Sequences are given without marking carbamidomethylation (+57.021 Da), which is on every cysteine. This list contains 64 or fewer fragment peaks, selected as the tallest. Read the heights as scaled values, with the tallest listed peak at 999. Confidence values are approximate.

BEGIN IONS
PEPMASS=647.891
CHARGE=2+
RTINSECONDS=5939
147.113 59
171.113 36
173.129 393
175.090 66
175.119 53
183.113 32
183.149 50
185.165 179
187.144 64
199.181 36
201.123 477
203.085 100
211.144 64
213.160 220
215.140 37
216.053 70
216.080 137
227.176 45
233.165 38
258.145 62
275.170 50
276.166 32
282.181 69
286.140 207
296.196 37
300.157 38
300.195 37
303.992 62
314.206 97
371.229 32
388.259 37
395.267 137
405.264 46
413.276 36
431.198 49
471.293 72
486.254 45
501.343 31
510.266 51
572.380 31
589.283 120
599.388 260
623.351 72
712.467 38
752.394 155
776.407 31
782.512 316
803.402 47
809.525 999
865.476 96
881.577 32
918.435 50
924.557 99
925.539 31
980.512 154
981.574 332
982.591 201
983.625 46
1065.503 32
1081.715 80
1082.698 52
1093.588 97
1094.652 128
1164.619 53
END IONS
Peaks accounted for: 175.12 [y1+ +R] | 276.17 [y2+ +T] | 599.39 [y5+ +PLL] | 712.47 [y6+ +L] | 809.53 [y7+ +P] | 405.26 [y7++] | 924.56 [y8+ +D] | 981.57 [y9+ +G] | 1094.65 [y10+ +L] | 201.12 [b2+ +SL] | 314.21 [b3+ +L] | 371.23 [b4+ +G] | 486.25 [b5+ +D] | 183.11 [b2-H2O+] | 296.20 [b3-H2O+] | 173.13 [a2+] | 171.11 [internal LG] | 183.15 [internal PL-CO] | 187.14 [internal LT-CO] | 199.18 [internal LL-CO] | 211.14 [internal PL] | 215.14 [internal LT] | 227.18 [internal LL] | 286.14 [internal LGD]
Likeliest peptide: SLLGDPLPLLTR
Conf.: confident
Mods: none
Molecular formula: C59H103N15O17
Matched intensity: 52%
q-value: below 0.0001
Protein: Protein deacetylase HDAC6 (HDAC6, A0A3Q1MFK1)
Position in protein: 888-899
Taxon: Bos taurus
Order not shown by the fragments: S1-L2, P8-L10
Further peaks fit a co-eluting peptide: MALDIEIATYR, charge 2, m/z 648.34; its peaks: 203.09 [b2+] | 431.20 [b4+] | 510.27 [y4+] | 623.35 [y5+] | 752.39 [y6+] | 865.48 [y7+] | 1093.59 [y9+] | 1164.62 [y10+]

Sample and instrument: Species sampled: Bos taurus. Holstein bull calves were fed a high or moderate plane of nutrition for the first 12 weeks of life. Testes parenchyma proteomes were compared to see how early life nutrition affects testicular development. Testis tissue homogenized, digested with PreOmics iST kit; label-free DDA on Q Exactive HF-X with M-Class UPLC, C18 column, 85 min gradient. The sample: material: testes parenchyma. Protein cleavage by trypsin. Frag. method: HCD.